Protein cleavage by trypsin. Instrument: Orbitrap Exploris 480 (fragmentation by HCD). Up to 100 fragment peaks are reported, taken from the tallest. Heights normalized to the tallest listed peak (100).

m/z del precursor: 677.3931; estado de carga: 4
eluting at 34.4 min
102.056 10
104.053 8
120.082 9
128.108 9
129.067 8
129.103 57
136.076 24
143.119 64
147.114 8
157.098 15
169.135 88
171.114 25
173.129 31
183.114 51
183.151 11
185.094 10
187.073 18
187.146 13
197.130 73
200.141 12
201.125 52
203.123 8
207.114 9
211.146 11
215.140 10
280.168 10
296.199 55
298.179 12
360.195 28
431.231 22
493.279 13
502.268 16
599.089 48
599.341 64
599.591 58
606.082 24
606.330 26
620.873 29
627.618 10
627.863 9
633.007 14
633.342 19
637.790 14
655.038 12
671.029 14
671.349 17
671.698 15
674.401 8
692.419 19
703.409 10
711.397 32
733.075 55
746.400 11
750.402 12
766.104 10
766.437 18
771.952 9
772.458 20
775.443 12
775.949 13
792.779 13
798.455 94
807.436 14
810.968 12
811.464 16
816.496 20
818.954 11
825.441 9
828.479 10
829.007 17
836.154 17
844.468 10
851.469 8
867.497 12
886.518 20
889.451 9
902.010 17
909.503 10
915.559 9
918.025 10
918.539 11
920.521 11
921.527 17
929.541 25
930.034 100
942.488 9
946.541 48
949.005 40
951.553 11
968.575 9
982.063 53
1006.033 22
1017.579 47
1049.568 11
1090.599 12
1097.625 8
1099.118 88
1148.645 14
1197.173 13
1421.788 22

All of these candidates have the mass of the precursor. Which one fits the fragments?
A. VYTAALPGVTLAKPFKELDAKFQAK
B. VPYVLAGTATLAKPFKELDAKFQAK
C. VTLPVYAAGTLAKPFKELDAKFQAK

C; VTLPVYAAGTLAKPFKELDAKFQAK.

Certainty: confident
Peak labels: imm. E (102.056), imm. F (120.082), y1-H2O (129.103), imm. Y (136.076), y1 (147.114), a2 (173.129), b2-H2O (183.114), y2-H2O (200.141), b2 (201.125), b3-H2O (296.199), internal PVY (360.195), internal PVYA (431.231), y4 (493.279), internal PFKE (502.268), y22++++ (599.089), y22++++ isotope (599.341), y22++++ 2nd isotope (599.591), y18+++ (655.038), y6 (692.419), y12++ (711.397), y20+++ (733.075), y21+++ (766.104), y13-H2O++ (766.437), y13++ (775.443), y13++ isotope (775.949), y22+++ (798.455), y7 (807.436), y14++ (810.968), y14++ isotope (811.464), y23+++ (836.154), y15++ (867.497), y16-NH3++ (909.503), y16++ (918.025), y8 (920.521), y17++ (946.541), y18++ (982.063), y19++ (1017.579), y9 (1049.568), y20-NH3++ (1090.599), y20++ (1099.118), y21++ (1148.645), y22++ (1197.173), y12 (1421.788)